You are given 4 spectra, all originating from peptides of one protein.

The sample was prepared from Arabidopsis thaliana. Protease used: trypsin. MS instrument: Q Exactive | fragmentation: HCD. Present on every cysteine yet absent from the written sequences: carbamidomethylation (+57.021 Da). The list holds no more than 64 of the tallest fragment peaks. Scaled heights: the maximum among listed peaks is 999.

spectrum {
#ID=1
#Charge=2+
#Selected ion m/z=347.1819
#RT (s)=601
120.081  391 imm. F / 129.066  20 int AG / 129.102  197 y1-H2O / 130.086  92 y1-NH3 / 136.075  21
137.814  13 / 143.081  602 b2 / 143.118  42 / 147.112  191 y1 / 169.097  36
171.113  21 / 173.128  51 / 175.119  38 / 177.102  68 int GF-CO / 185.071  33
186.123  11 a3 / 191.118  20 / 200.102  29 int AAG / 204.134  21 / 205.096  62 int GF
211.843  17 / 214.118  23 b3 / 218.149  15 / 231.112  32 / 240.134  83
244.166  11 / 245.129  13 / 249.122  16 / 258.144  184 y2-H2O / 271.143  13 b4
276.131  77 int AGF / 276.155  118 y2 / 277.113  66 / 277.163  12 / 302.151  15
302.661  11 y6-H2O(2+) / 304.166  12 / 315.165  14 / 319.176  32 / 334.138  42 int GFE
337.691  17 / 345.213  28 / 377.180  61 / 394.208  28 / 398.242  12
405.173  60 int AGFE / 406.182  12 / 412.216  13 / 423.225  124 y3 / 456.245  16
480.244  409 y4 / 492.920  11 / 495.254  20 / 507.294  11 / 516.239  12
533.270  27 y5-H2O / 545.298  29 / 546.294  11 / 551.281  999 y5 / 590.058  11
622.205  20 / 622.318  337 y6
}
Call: AAAGFEK
Confidence: 0.99

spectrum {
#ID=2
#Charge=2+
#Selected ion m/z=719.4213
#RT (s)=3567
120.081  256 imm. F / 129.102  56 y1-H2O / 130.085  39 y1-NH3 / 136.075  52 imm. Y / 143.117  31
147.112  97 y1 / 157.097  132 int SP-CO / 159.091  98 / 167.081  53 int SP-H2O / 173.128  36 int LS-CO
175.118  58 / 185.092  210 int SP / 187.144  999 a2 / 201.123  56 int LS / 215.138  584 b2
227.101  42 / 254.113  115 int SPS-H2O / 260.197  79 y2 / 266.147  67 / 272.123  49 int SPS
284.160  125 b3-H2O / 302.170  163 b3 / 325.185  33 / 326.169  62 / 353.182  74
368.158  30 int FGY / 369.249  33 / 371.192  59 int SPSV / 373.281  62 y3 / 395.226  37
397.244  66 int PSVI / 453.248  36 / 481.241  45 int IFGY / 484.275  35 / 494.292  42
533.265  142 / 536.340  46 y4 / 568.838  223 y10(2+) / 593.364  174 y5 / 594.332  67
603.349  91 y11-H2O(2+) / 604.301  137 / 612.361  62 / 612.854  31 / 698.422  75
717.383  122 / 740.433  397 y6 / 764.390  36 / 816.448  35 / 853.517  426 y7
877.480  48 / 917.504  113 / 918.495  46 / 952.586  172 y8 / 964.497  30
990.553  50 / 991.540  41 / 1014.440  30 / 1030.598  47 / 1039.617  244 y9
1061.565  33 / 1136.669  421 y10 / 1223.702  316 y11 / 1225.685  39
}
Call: TLSPSVIFGYLLK
Confidence: 0.99

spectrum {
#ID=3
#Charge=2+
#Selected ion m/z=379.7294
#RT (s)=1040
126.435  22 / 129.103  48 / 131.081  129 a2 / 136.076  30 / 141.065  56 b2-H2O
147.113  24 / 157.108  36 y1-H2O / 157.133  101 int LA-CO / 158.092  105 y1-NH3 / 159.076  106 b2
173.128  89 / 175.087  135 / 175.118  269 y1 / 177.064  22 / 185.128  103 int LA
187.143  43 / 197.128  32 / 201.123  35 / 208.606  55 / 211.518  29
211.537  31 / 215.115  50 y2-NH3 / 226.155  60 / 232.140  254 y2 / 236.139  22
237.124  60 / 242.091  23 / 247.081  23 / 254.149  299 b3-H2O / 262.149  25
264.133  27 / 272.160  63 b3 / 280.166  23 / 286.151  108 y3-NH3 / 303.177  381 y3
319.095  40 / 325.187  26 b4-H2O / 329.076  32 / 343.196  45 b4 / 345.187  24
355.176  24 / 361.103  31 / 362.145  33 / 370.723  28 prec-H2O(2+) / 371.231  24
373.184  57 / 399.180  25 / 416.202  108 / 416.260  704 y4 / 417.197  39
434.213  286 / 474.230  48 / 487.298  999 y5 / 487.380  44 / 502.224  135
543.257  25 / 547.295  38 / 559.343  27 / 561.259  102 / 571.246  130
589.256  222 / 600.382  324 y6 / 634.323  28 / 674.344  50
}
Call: GTLALAGR
Confidence: 0.99

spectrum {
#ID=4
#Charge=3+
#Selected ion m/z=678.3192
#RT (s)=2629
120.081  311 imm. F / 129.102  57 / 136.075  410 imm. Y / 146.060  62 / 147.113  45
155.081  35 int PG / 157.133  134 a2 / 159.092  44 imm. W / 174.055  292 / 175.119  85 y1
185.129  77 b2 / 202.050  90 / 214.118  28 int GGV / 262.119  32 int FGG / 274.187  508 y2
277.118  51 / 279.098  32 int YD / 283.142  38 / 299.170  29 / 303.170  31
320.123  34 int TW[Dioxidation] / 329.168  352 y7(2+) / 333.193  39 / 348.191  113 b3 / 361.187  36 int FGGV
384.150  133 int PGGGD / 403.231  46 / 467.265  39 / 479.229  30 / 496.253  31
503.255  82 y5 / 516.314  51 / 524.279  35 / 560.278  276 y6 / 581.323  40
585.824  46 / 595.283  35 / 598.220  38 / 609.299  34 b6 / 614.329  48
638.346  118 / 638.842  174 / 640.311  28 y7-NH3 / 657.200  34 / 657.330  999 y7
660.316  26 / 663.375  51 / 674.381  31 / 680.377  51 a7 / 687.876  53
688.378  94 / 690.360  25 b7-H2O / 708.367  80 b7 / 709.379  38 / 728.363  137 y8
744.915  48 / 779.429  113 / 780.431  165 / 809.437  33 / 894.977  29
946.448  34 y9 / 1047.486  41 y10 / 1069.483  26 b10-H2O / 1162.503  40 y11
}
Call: ALYFGGVYDTW[Dioxidation]APGGGDVR
Confidence: 0.90

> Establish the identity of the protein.
Photosystem II CP43 reaction center protein (psbC, P56778).

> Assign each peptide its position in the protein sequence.
GTLALAGR (19-26), ALYFGGVYDTWAPGGGDVR (179-197), TLSPSVIFGYLLK (203-215), AAAGFEK (451-457).

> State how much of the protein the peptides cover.
Coverage: 47 of 473 residues, 10%.